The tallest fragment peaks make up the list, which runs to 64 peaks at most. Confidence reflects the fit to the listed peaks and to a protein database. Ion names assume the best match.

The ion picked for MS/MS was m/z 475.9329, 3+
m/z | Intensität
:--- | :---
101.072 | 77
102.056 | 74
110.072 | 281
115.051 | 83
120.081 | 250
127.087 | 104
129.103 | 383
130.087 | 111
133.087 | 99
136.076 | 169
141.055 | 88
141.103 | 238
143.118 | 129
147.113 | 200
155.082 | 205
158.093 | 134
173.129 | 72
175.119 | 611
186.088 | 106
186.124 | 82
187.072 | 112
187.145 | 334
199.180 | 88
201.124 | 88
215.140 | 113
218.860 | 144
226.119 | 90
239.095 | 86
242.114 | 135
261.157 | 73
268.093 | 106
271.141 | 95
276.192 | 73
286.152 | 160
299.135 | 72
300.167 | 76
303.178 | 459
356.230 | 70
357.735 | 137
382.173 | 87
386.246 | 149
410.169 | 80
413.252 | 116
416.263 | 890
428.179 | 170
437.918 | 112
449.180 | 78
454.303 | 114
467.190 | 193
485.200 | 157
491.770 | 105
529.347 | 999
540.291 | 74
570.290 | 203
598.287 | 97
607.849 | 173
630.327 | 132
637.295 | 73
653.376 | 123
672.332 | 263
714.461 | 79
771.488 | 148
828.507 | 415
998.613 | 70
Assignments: {"175.119": "y1 +R", "303.178": "y2 +Q", "416.263": "y3 +I", "529.347": "y4 +I", "771.488": "y5 +K(+114.04)", "386.246": "y5(2+)", "828.507": "y6 +G", "998.613": "y8 +GL", "155.082": "b2 +PG", "242.114": "b3 +S", "299.135": "b4 +G", "428.179": "b5 +E", "485.200": "b6 +G", "598.287": "b7 +L", "158.093": "y1-17", "286.152": "y2-17", "410.169": "b5-18", "467.190": "b6-18", "637.295": "b8-18", "127.087": "a2", "271.141": "a4", "570.290": "a7", "187.072": "internal GE", "300.167": "internal GK(+114.04)", "356.230": "internal K(+114.04)I", "413.252": "internal LGK(+114.04)", "101.072": "Imm-Q", "102.056": "Imm-E"}
Candidate sequences:
1) PGSGEGLGK(+114.04)IIQR	near certain
Molecular formula: C60H104N20O20 | Monoisotopic mass: 1424.7736 Da | Error: +2.3 ppm | Bonds covered: 11 of 12 | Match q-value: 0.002 | From protein: Myotubularin-related protein 13 (SBF2, Q86WG5) | Location: 18-30 | Taxon: Homo sapiens | Neutral mass: 1424.777 Da

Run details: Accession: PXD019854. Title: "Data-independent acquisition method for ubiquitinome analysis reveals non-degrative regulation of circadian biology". organism=Homo sapiens. Conditions of this sample: strain: U2OS; material: cells; treatment: MG132 (proteasome inhibitor); dose: 10 µM; time: 4 h; medium: DMEM with 10% fetal bovine serum; extract: diGly (K-ε-GG) antibody enrichment; fraction: pool P2. The proteins underwent trypsin digestion. These are HCD spectra acquired on Q Exactive.